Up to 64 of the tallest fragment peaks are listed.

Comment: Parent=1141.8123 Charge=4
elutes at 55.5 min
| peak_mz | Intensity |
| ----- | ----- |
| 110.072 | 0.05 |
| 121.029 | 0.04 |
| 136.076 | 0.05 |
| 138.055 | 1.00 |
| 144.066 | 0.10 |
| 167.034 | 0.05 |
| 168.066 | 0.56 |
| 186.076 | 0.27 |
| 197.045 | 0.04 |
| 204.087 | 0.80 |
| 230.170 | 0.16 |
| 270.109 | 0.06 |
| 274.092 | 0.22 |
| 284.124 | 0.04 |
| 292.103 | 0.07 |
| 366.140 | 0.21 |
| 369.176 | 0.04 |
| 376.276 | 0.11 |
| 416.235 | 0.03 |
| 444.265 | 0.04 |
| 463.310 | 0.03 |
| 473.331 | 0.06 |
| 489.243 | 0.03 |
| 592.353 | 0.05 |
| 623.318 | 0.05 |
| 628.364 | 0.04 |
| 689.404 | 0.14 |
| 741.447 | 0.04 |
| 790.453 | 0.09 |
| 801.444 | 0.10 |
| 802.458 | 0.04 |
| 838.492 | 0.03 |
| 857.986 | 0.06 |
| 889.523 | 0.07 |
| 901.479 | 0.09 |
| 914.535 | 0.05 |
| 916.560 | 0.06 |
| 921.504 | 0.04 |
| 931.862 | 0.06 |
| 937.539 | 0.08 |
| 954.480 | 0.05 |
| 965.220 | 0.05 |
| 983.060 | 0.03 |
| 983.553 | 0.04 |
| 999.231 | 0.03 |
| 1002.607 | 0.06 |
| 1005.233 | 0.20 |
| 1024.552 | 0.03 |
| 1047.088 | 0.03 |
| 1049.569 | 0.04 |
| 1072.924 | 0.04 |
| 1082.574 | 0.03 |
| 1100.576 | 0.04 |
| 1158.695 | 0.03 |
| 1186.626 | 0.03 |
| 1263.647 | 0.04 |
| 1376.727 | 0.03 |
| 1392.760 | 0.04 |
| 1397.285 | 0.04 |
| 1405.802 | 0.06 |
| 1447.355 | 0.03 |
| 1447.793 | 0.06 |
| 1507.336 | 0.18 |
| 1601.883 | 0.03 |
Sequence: (+229.16)-VDK(+229.16)DLQSLEDILHQVEN(+1751.62)K(+229.16) selected as M+2 (confidence 0.90)
Calculated mass: 4561.2036 Da | Matched intensity: 71% | Organism: Homo sapiens | Observed mass: 4563.220 Da (M+2 peak) | Order taken from the database: V1-D2, K3-D4, L5-D10, V15-N17
Labelled peaks: 110.072 imm(H); 138.055 HexNAc fragment oxonium; 144.066 HexNAc fragment oxonium; 168.066 HexNAc-2H2O oxonium; 186.076 HexNAc-H2O oxonium; 204.087 HexNAc oxonium; 230.170 intact tag; 274.092 NeuAc-H2O oxonium; 292.103 NeuAc oxonium; 366.140 HexHexNAc oxonium; 376.276 y1; 444.265 b2; 801.444 b10++; 857.986 b11++; 914.535 b12++; 916.560 b4; 937.539 Y0+++; 983.060 b13++; 983.553 y6; 1005.233 Y1+++; 1047.088 b14++; 1072.924 Y2+++; 1405.802 Y0++; 1507.336 Y1++; 1601.883 b10

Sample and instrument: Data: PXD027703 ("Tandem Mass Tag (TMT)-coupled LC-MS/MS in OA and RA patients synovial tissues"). This sample is of Homo sapiens origin. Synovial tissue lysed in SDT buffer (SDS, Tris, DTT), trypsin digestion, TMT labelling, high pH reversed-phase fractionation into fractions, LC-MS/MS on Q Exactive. Sample conditions: run type: fraction series; material: synovial tissue; mixed groups: rheumatoid arthritis pools and osteoarthritis pools; extract: high pH reversed-phase peptide fraction. The protease here was trypsin. Recorded with HCD fragmentation (instrument: Q Exactive).